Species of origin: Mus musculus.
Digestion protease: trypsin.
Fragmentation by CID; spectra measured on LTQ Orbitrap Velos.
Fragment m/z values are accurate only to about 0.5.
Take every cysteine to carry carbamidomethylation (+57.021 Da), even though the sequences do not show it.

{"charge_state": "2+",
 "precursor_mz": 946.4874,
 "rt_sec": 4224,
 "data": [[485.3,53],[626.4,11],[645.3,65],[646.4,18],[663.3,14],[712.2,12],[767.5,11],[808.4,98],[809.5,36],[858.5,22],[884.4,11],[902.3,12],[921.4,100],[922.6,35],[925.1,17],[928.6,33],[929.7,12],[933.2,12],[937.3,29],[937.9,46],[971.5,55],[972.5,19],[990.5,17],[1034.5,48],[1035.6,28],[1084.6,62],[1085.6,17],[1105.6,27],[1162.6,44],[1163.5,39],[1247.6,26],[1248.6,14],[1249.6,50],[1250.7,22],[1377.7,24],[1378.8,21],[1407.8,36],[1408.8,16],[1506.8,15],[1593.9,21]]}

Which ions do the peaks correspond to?
485.3	y4
626.4	b6-NH3
645.3	y5
646.4	y5 isotope
712.2	b7-H2O
808.4	y6
809.5	y6 isotope
858.5	b9
921.4	y7
922.6	y7 isotope
937.9	p-H2O++
971.5	b10
972.5	b10 isotope
1034.5	y8
1035.6	y8 isotope
1084.6	b11
1085.6	b11 isotope
1105.6	y9
1162.6	y10
1163.5	y10 isotope
1247.6	b12
1248.6	b12 isotope
1249.6	y11
1250.7	y11 isotope
1377.7	y12
1378.8	y12 isotope
1407.8	b13
1408.8	b13 isotope
1506.8	y13
1593.9	y14

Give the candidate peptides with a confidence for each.
KAVSEQSGAIIYCPVNR, probability 99%

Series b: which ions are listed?
b9, b10, b11, b12 and b13.

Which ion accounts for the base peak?
m/z 921.4 is identified as y7, representing the last 7 residues (IYCPVNR), charge 1+.

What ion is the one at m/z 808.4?
The peak at m/z 808.4 is y6: the last 6 residues (YCPVNR), charge 1+.